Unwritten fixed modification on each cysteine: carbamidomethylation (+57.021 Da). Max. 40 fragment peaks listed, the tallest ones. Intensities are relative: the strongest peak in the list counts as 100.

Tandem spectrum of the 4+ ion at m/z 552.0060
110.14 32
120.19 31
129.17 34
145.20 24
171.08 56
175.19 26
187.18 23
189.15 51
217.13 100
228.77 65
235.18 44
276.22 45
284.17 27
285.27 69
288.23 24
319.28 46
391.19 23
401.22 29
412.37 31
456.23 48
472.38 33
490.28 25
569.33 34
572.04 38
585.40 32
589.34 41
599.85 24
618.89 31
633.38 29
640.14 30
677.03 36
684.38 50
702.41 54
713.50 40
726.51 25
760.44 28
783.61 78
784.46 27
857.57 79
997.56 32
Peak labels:
175.19: y1 +R
319.28: y3 +GS
456.23: y4 +H
228.77: y4++
569.33: y5 +L
285.27: y5++
684.38: y6 +D
997.56: y9 +TIV
633.38: y11++ +HM
677.03: y12++ +S
726.51: y13++ +V
857.57: y15++ +FD
572.04: y15+++
640.14: y17+++ +GM[+15.9949]
702.41: y19+++ +DA
217.13: b2 +TD
288.23: b3 +A
189.15: a2
783.61: y7 or y14++
110.14: immonium H
120.19: immonium F
Peptide: TDAGM[+15.9949]FDVSHMTIVDLHGSR [confident, 98%]
PTMs: oxidation on M5
Elemental formula: C92H145N27O32S2
Theoretical neutral mass: 2203.9990 Da
Precursor mass error: -1.9 ppm
Explained intensity: 61%
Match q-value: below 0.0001
Precursor neutral mass: 2203.995 Da

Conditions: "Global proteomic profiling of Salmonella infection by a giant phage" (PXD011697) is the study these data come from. The proteins underwent trypsin digestion. The instrument used was Orbitrap Fusion Lumos. Low-resolution MS/MS; allow 0.5 m/z on fragment masses.